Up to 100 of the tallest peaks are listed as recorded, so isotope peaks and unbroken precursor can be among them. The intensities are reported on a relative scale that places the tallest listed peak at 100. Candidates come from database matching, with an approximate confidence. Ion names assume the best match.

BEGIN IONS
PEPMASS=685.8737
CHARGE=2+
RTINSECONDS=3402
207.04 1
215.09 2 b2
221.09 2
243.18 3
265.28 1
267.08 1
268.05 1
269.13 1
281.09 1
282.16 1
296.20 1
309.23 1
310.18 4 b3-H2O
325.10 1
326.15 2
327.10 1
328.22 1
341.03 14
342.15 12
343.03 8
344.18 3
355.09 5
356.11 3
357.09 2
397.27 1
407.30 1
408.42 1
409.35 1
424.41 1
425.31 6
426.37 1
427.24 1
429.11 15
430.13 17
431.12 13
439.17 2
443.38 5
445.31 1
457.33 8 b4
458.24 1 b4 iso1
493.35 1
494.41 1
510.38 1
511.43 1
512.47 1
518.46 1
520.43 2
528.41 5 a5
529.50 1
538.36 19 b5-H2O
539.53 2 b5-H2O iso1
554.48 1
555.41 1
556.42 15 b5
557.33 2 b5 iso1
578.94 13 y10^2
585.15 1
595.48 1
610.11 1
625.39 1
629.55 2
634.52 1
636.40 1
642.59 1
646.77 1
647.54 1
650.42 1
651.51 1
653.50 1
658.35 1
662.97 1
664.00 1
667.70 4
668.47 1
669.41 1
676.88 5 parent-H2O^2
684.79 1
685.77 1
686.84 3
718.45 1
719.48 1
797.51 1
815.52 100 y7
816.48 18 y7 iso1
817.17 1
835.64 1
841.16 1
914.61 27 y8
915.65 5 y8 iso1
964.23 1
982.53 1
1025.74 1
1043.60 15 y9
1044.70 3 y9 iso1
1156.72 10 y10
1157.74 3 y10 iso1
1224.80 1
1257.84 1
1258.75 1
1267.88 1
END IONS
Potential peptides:
1) LTIEVPAEELEK - 99%
Explained intensity: 60%; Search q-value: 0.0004; Taxon: Butyrivibrio fibrisolvens; Precursor neutral mass: 1369.733 Da

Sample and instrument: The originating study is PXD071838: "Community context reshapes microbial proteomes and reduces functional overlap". Seven gut bacterial species were grown in YCFA medium with wheat straw fiber or fructose as single cultures, pairwise cultures and four-member consortia to test how community partners reshape each species' proteome. Cell pellets and culture supernatants were profiled by GeLC-MS/MS or fractionated shotgun proteomics. Proteins were subjected to digestion with trypsin. Fragmentation | CID. Fragment m/z values are accurate only to about 0.5.